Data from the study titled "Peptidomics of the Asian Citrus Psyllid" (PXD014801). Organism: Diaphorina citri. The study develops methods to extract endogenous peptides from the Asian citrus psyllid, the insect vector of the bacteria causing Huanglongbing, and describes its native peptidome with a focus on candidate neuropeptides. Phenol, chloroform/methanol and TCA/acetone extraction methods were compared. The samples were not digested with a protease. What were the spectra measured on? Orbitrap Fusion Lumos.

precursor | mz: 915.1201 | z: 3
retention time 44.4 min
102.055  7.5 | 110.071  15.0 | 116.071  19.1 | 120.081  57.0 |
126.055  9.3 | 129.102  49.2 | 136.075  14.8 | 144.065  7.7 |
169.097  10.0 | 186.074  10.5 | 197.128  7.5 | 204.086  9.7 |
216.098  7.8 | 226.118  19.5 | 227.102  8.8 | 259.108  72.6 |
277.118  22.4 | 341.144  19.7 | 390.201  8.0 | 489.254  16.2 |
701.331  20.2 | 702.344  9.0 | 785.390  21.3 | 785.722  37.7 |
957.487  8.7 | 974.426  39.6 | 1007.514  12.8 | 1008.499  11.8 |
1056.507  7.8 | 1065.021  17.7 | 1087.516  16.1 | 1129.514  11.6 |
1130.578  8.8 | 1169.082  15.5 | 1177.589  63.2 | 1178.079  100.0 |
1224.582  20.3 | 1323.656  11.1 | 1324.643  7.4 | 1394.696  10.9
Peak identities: 489.25 y(3) +QWR; 701.33 y(5) +PD; 974.43 y(8) +GSE; 1087.52 y(9) +I; 1224.58 y(10) +H; 1323.66 y(11) +V; 1394.70 y(12) +A; 1007.51 y(18)^2; 1065.02 y(19)^2 +D; 1177.59 y(21)^2 +PQ; 785.39 y(21)^3; 277.12 b(2) +[+42.0106]-SF; 390.20 b(3) +L; 957.49 b(18)^2; 1056.51 y(19)-17^2; 1169.08 y(21)-17^2; 259.11 b(2)-18; 702.34 b(13)-17^2; 102.06 a(1); 226.12 int PQ; 227.10 int EP; 341.14 int PQD; 110.07 imm H; 120.08 imm F; 785.72 y(21)^3+i
Top hit: [+42.0106]-SFLPQDTAFATKAVHIGSEPDQWR - 99%
Modifications: acetylation on the N-terminus
Chemical formula: C124H183N33O38
Calculated monoisotopic mass: 2742.3402 Da
Share of listed intensity explained: 66%
Bonds covered: 12 of 23
Neutral mass: 2742.338 Da